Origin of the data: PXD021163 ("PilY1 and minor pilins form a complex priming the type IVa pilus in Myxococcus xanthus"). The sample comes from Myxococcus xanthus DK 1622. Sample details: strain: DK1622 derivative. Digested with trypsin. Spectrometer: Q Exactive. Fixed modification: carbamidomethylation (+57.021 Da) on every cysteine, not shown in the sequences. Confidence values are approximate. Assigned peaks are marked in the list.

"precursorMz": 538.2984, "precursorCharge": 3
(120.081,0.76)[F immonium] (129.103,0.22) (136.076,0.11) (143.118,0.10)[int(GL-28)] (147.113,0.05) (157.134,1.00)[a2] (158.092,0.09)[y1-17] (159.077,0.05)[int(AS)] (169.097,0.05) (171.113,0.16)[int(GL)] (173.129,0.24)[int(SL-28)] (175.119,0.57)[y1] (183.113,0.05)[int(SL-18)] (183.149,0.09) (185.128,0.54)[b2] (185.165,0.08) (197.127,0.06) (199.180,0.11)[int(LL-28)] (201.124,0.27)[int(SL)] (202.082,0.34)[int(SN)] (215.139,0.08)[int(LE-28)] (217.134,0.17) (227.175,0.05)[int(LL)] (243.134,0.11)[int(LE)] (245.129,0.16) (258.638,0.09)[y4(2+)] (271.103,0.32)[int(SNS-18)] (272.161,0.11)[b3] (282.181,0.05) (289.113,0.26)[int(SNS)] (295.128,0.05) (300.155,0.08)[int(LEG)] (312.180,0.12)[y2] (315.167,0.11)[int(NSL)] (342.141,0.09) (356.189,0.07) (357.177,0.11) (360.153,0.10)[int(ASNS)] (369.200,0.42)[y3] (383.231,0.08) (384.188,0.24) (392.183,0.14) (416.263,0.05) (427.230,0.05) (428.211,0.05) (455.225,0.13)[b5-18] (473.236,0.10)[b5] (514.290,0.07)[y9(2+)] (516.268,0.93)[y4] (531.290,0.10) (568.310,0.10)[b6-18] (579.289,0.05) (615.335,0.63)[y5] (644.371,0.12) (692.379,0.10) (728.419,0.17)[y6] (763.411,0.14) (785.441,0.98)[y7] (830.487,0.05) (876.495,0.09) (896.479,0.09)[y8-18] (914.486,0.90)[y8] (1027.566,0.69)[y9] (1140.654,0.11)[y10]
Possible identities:
1) LASNSLLEGLVFGHR	99%
Modified residues: none; Elemental formula: C72H117N21O21; Theoretical neutral mass: 1611.8733 Da; Bond coverage: 12 of 14; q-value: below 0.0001